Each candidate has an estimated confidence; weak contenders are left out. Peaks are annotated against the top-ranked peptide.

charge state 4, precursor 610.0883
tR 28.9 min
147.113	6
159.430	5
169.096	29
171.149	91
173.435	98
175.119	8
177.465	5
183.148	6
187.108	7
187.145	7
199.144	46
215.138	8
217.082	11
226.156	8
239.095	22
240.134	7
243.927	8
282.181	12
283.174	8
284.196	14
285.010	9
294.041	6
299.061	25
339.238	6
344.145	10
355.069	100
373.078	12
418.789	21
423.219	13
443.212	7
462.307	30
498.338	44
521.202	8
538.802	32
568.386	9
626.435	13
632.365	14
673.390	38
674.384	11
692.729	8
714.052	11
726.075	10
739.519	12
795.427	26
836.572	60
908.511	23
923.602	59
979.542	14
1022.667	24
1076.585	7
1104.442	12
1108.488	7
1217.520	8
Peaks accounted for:
m/z 175.119: y1 +R
m/z 498.338: y4 +PII
m/z 626.435: y5 +K
m/z 739.519: y6 +L
m/z 836.572: y7 +P
m/z 418.789: y7²⁺
m/z 923.602: y8 +S
m/z 462.307: y8²⁺
m/z 1022.667: y9 +V
m/z 568.386: y10²⁺ +L
m/z 714.052: y19³⁺
m/z 199.144: b2 +VV
m/z 282.181: b6-NH3²⁺
m/z 171.149: a2
m/z 169.096: VS-H2O internal
m/z 187.108: VS internal
m/z 217.082: ES internal
m/z 226.156: PK internal
m/z 283.174: GPK internal
m/z 339.238: PLK internal
Assignment: VVVGPKDM(+15.99)DESELVSPLKPIIR - 90%
Modified residues: oxidation on M8
Chemical formula: C108H185N27O34S
Cleavages seen: 10 of 21
Measured neutral mass: 2436.324 Da

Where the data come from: The analysed material came from Clostridioides difficile 630. The sample: strain: 630; material: cell lysate; extract: RNA-bait pull-down eluate (streptavidin beads). Digestion of the proteins employed trypsin. Recorded with HCD fragmentation (instrument: Orbitrap Fusion).